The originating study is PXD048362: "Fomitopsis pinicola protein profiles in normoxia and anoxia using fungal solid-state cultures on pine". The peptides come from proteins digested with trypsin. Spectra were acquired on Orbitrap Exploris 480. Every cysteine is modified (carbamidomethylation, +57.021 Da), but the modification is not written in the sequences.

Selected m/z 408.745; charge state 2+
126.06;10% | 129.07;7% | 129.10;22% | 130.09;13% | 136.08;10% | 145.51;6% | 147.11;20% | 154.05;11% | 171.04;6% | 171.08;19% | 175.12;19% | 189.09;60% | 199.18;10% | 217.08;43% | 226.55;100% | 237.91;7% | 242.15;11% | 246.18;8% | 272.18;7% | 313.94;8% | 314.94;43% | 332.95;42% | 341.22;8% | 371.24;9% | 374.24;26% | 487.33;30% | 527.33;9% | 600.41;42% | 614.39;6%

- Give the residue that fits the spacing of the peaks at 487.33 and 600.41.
  Subtraction gives 113.08, which matches the residue mass of leucine or isoleucine (L/I) (113.08).

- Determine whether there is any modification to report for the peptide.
  No, none.

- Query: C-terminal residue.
  K (lysine).

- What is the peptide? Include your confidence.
  SEILGAVK
Conf.: 99%

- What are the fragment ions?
  129.10  y1-H2O
130.09  y1-NH3
147.11  y1
189.09  a2
217.08  b2
242.15  internal LGA
246.18  y2
341.22  internal LGAV
374.24  y4
487.33  y5
600.41  y6

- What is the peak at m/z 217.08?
  The ion b2 gives the peak at m/z 217.08; it corresponds to the first 2 residues (SE), charge 1+.